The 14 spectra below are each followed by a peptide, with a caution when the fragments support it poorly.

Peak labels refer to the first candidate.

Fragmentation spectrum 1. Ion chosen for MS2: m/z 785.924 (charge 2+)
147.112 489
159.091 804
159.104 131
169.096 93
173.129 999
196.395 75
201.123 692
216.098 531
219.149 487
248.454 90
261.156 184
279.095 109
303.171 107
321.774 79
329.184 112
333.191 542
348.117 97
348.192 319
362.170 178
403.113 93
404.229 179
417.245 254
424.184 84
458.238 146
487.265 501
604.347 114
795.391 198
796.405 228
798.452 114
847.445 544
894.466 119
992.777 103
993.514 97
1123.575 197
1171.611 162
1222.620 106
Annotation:
147.112  y1
261.156  y2
417.245  y4
795.391  y7
894.466  y8
201.123  b2
348.192  b3
173.129  a2
362.170  internal FVD
Best hit: SIFVDLVTNYGVNK via the M+2 peak (prob. 99%)

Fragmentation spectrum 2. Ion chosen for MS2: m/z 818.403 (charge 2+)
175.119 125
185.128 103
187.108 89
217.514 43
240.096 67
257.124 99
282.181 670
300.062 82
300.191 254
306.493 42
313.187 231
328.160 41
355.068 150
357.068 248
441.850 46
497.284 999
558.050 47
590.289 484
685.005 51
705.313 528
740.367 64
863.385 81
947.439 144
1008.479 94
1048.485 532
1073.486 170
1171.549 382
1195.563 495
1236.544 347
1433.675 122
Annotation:
175.119  y1
590.289  y6
705.313  y7
947.439  y9
1048.485  y10
1195.563  y11
185.128  b2
313.187  b3
1433.675  y13-H2O
257.124  internal QQ
328.160  internal AQQ
Best hit: LAQQFTELN[+0.9840]GAASER (prob. 99%)

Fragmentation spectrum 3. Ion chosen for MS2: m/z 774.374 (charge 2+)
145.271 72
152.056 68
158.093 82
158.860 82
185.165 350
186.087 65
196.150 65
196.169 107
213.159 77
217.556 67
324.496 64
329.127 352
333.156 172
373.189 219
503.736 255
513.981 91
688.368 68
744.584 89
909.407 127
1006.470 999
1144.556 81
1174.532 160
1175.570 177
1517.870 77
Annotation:
909.407  y8
1006.470  y9
503.736  y9^2+
213.159  b2
373.189  b3
185.165  a2
158.093  internal NA-CO
186.087  internal NA
329.127  internal C[+57.0215]PA
Best hit: LVC[+57.0215]PAPPMNADFSK via the M+1 peak (prob. 85%)

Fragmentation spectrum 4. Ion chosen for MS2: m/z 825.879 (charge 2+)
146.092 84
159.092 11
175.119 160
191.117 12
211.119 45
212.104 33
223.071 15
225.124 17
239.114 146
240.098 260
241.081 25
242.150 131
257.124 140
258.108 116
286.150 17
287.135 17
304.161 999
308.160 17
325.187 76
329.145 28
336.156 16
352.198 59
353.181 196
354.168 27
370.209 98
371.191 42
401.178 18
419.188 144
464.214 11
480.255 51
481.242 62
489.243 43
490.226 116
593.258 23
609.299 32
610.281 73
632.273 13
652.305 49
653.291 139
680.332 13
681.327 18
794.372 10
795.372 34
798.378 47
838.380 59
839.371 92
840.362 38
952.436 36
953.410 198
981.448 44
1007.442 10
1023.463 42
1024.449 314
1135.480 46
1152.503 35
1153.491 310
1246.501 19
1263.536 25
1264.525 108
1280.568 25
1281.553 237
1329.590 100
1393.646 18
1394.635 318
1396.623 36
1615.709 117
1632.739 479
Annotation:
175.119  y1
304.161  y2
419.188  y3
490.226  y4
653.291  y5
839.371  y6
953.410  y7
1024.449  y8
1153.491  y9
1281.553  y10
1394.635  y11
257.124  b2
370.209  b3
286.150  y2-H2O
287.135  y2-NH3
401.178  y3-H2O
1135.480  y9-H2O
1263.536  y10-H2O
1264.525  y10-NH3
632.273  y10-H2O^2+
239.114  b2-H2O
240.098  b2-NH3
352.198  b3-H2O
353.181  b3-NH3
480.255  b4-H2O
481.242  b4-NH3
609.299  b5-H2O
610.281  b5-NH3
680.332  b6-H2O
681.327  b6-NH3
794.372  b7-H2O
795.372  b7-NH3
981.448  b8-NH3
1329.590  b11-H2O
242.150  internal QL
258.108  internal QE
329.145  internal QEA
371.191  internal LQE
159.092  immonium W
Best hit: QQLQEANWYAN[+0.9840]ER (prob. 99%)

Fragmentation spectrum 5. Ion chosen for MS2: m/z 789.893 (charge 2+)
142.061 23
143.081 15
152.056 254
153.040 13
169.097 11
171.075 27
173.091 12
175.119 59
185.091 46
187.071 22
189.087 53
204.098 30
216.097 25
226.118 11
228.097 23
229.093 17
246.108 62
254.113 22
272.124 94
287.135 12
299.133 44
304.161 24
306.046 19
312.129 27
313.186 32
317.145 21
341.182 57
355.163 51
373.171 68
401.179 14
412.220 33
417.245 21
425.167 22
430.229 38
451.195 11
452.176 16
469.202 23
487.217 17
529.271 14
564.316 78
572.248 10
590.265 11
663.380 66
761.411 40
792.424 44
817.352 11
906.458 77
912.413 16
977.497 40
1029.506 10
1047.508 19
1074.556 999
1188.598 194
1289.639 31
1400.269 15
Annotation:
175.119  y1
304.161  y2
417.245  y3
564.316  y4
663.380  y5
792.424  y6
906.458  y7
977.497  y8
1074.556  y9
1188.598  y10
1289.639  y11
189.087  b2
287.135  y2-NH3
529.271  y9-NH3^2+
171.075  b2-H2O
272.124  b3-H2O
373.171  b4-H2O
487.217  b5-H2O
169.097  internal PA
216.097  internal TN
299.133  internal TTN-H2O
317.145  internal TTN
Best hit: STTTNPANEVFIER (prob. 99%)

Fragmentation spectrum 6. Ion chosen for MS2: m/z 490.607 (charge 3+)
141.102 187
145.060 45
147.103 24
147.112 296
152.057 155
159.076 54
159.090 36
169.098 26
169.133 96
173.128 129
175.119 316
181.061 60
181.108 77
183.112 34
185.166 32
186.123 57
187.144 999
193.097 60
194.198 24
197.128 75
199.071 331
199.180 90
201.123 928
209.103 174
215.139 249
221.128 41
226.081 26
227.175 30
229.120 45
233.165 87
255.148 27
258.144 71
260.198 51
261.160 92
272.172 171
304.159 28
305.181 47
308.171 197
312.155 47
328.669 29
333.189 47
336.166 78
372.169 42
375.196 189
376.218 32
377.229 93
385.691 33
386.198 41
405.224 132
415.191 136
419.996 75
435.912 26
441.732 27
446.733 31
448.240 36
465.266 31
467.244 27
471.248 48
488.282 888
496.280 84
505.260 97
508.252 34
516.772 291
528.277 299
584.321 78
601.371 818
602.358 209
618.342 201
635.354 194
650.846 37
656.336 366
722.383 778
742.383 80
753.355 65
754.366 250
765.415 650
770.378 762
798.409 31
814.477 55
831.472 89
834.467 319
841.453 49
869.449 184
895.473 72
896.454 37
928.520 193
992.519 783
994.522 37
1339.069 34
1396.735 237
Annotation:
175.119  y1
304.159  y2
375.196  y3
488.282  y4
601.371  y5
814.477  y7
415.191  b3
528.277  b4
656.336  b5
328.669  b5^2+
770.378  b6
385.691  b6^2+
869.449  b7
471.248  y4-NH3
584.321  y10-NH3^2+
753.355  b6-NH3
742.383  a6
841.453  a7
Best hit: REELQNVIIAQ[+0.9840]R (prob. 98%)

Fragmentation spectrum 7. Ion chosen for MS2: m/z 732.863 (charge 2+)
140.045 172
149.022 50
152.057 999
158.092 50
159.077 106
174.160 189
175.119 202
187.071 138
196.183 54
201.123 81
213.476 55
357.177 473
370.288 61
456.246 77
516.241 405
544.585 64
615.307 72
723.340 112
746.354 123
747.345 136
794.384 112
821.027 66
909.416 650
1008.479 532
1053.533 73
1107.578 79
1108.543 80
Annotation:
175.119  y1
516.241  y4
615.307  y5
746.354  y6
909.416  y7
1008.479  y8
357.177  b3
456.246  b4
158.092  y1-NH3
201.123  a2
Best hit: VEQVVYMVPEDR via the M+1 peak (prob. 99%)

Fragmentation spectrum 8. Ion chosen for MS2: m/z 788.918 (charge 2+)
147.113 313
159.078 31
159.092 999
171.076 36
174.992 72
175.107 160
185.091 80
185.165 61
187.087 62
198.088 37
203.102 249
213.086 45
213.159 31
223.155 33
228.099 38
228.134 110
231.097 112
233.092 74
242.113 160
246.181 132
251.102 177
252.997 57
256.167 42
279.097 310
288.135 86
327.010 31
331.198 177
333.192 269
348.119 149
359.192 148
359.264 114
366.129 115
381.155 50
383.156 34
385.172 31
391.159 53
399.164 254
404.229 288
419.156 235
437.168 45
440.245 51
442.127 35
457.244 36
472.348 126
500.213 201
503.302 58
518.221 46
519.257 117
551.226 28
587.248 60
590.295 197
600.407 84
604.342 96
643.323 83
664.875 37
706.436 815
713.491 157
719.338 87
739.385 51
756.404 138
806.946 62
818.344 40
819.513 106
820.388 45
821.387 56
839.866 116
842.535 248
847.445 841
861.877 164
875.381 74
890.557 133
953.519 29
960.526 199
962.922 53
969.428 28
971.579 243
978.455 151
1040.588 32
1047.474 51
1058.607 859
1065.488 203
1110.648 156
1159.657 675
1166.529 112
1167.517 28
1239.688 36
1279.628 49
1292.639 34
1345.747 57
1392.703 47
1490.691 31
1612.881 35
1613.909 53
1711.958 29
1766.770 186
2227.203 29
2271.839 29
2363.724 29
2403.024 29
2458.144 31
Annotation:
147.113  y1
246.181  y2
359.264  y3
472.348  y4
600.407  y5
713.491  y6
842.535  y7
971.579  y8
1058.607  y9
1159.657  y10
231.097  b2
518.221  b4
1040.588  y9-H2O
213.086  b2-H2O
399.164  b3-H2O
500.213  b4-H2O
587.248  b5-H2O
203.102  a2
159.092  immonium W
Best hit: ETWTSEEIQLLVK via the M+1 peak (prob. 99%)

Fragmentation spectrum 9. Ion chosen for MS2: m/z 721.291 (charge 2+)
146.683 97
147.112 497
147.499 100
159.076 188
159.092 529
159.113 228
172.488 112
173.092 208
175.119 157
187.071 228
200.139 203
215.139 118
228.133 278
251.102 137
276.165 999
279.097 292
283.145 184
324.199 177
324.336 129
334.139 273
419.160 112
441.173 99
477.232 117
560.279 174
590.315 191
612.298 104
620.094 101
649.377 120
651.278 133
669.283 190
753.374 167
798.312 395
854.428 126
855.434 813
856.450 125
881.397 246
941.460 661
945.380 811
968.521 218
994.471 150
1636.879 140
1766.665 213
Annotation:
175.119  y1
276.165  y2
651.278  y5
798.312  y6
945.380  y7
187.071  b2
334.139  b3
159.076  a2
Best hit: GEFYFM[+15.9949]EMN[+0.9840]TR (prob. 95%)

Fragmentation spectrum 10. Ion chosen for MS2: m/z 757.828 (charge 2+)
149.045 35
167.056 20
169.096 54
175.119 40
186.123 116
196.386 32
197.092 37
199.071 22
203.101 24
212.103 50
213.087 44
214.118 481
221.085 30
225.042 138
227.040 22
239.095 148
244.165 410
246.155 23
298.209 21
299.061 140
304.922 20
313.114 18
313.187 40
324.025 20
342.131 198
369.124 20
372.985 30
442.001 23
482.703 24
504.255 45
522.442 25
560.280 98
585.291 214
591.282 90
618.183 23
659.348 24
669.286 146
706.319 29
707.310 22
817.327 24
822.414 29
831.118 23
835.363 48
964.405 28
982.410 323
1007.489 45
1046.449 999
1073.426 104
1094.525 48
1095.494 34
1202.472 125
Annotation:
244.165  y2
585.291  y5
1073.426  y9
1202.472  y10
214.118  b2
313.187  b3
197.092  b2-NH3
186.123  a2
342.131  internal PED
Best hit: VNVEDDEEPEDPK (prob. 75%)

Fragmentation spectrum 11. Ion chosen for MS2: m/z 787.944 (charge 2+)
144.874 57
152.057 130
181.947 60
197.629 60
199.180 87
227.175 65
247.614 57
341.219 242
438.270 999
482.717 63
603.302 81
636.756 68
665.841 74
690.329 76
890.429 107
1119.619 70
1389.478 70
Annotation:
438.270  y4
227.175  b2
341.219  b3
199.180  a2
Best hit: LINNPQNEVLPPPK via the M+2 peak (prob. 60%)

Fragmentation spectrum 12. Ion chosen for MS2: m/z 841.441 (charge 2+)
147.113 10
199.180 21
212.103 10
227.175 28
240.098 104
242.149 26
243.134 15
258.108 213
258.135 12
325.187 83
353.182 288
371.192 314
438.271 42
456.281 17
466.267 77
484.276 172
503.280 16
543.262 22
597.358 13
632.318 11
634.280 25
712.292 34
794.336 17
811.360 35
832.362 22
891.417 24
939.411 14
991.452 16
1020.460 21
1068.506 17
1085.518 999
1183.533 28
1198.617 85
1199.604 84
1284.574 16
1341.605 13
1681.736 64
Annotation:
147.113  y1
503.280  y4
632.318  y5
1085.518  y10
543.262  y10^2+
258.108  b2
371.192  b3
484.276  b4
597.358  b5
240.098  b2-H2O
353.182  b3-H2O
466.267  b4-H2O
456.281  a4
199.180  internal LI-CO
227.175  internal LI
242.149  internal QL
Best hit: Q[+0.9840]QLIIPGNNAEEVQK (prob. 95%) or QQ[+0.9840]LIIPGNNAEEVQK (prob. 5%)
The doubt is over which residue is modified.

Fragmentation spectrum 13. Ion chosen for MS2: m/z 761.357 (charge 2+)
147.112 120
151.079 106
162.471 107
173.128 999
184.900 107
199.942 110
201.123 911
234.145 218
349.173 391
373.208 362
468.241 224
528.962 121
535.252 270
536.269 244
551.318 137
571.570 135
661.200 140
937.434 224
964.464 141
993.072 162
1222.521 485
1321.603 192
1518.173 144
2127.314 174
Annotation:
147.112  y1
234.145  y2
349.173  y3
535.252  y4
1222.521  y10
1321.603  y11
201.123  b2
173.128  a2
Best hit: SIVDQDETVWN[+0.9840]SK (prob. 99%)

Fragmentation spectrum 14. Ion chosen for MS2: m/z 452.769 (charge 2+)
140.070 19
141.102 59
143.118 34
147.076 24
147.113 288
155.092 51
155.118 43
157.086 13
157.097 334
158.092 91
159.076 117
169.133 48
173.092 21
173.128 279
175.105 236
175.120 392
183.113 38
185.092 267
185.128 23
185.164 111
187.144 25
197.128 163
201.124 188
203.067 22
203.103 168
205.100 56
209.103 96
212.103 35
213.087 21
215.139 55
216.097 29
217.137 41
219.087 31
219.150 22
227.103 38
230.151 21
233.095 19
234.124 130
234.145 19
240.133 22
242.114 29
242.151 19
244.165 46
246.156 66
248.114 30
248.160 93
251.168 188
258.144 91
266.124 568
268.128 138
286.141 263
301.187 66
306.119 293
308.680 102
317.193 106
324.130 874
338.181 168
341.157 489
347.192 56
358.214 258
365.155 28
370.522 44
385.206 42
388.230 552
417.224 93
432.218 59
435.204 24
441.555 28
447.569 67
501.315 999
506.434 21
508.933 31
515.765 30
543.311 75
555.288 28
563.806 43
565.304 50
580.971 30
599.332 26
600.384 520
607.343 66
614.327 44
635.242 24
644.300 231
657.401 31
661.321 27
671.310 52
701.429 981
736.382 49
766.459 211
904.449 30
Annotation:
175.120  y1
246.156  y2
317.193  y3
388.230  y4
501.315  y5
600.384  y6
701.429  y7
203.103  b2
158.092  y1-NH3
185.092  b2-H2O
286.141  b3-H2O
385.206  b4-H2O
175.105  a2
Best hit: TTTVLAAAR via the M+1 peak (prob. 99%)

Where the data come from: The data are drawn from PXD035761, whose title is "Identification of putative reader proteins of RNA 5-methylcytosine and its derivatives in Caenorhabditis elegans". Organism(s): Caenorhabditis elegans. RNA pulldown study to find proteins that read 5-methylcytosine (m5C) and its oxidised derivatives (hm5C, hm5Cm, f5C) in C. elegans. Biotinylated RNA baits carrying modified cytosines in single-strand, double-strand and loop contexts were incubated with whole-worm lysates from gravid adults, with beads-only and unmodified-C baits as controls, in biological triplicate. Protein cleavage by trypsin. What were the spectra measured on? Q Exactive. Fragment peaks have been charge-reduced to 1+ wherever their charge could be determined.